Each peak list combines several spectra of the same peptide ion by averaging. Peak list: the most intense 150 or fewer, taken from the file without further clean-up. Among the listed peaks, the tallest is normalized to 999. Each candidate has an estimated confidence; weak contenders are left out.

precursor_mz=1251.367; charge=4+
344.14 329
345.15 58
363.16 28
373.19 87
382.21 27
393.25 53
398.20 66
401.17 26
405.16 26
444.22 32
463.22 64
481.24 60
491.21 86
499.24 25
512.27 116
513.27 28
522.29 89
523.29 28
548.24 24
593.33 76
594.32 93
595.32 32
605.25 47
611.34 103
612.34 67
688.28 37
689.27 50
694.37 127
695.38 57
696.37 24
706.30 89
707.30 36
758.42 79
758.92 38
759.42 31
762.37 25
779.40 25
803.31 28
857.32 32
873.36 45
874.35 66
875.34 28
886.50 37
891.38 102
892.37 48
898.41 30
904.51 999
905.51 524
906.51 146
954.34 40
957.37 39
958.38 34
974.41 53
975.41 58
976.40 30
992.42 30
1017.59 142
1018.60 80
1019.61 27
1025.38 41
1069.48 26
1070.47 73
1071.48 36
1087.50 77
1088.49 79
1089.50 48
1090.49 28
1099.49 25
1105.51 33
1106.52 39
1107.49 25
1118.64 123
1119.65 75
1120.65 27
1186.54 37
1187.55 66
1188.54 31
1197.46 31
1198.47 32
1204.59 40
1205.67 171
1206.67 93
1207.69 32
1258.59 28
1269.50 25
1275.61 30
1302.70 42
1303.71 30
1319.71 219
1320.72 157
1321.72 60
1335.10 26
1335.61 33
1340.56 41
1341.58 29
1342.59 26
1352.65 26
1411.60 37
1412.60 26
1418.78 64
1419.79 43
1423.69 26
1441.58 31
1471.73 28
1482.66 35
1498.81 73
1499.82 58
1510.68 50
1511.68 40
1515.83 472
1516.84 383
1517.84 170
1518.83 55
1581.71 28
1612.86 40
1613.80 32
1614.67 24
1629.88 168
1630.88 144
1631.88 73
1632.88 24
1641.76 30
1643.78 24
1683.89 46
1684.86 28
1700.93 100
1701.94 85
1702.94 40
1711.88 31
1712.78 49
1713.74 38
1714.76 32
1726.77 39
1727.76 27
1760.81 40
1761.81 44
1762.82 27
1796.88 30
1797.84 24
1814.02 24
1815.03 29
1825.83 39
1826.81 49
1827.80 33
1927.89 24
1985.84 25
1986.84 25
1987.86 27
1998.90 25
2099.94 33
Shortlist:
#1 DDLFNTNATIVATLTAAC(+57.02)AQHC(+57.02)PEAMVC(+57.02)IIANPVNSTIPITAEVFK	90%
PTMs: carbamidomethylation on C18, carbamidomethylation on C22 and carbamidomethylation on C28
Molecular formula: C217H349N57O70S4
Intensity explained: 77%
Backbone bonds with an ion: 22 of 45
Organism: Mus musculus
Ion assignments: [(393.25, "y3"), (522.29, "y4"), (593.33, "y5"), (694.37, "y6"), (904.51, "y8"), (1017.59, "y9"), (1118.64, "y10"), (1205.67, "y11"), (1319.71, "y12"), (1418.78, "y13"), (1515.83, "y14"), (758.42, "y14++"), (1629.88, "y15"), (1700.93, "y16"), (344.14, "b3"), (491.21, "b4"), (605.25, "b5"), (706.30, "b6"), (891.38, "b8"), (992.42, "b9"), (1105.51, "b10"), (1204.59, "b11"), (1275.61, "b12"), (886.50, "y8-H2O"), (1498.81, "y14-NH3"), (1612.86, "y15-NH3"), (1683.89, "y16-NH3"), (688.28, "b6-H2O"), (689.27, "b6-NH3"), (803.31, "b7-NH3"), (874.35, "b8-NH3"), (974.41, "b9-H2O"), (975.41, "b9-NH3"), (1087.50, "b10-H2O"), (1187.55, "b11-NH3"), (1258.59, "b12-NH3"), (1471.73, "b14-H2O"), (1106.52, "b21-NH3++"), (1335.10, "b25-NH3++"), (363.16, "int. FNT"), (373.19, "int. VC(+57.02)I"), (382.21, "int. ANPV"), (398.20, "int. PVNS"), (401.17, "int. NTNA"), (512.27, "int. PITAE"), (611.34, "int. PITAEV"), (612.34, "int. PVNSTI"), (345.15, "b3 isotope"), (513.27, "int. PITAE isotope"), (523.29, "y4 isotope"), (695.38, "y6 isotope"), (696.37, "y6 2nd isotope"), (707.30, "b6 isotope"), (758.92, "y14++ isotope"), (759.42, "y14++ 2nd isotope"), (892.37, "b8 isotope"), (905.51, "y8 isotope"), (906.51, "y8 2nd isotope"), (976.40, "b9-NH3 isotope"), (1018.60, "y9 isotope"), (1019.61, "y9 2nd isotope"), (1088.49, "b10-H2O isotope"), (1089.50, "b10-H2O 2nd isotope"), (1090.49, "b10-H2O 3rd isotope"), (1119.65, "y10 isotope"), (1120.65, "y10 2nd isotope"), (1188.54, "b11-NH3 isotope"), (1206.67, "y11 isotope"), (1207.69, "y11 2nd isotope"), (1320.72, "y12 isotope"), (1321.72, "y12 2nd isotope"), (1335.61, "b25-NH3++ isotope"), (1419.79, "y13 isotope"), (1499.82, "y14-NH3 isotope"), (1516.84, "y14 isotope"), (1517.84, "y14 2nd isotope"), (1518.83, "y14 3rd isotope"), (1630.88, "y15 isotope"), (1631.88, "y15 2nd isotope"), (1632.88, "y15 3rd isotope"), (1684.86, "y16-NH3 isotope"), (1701.94, "y16 isotope"), (1702.94, "y16 2nd isotope")]

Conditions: Organism of origin: Mus musculus. Precursor fragmentation: HCD.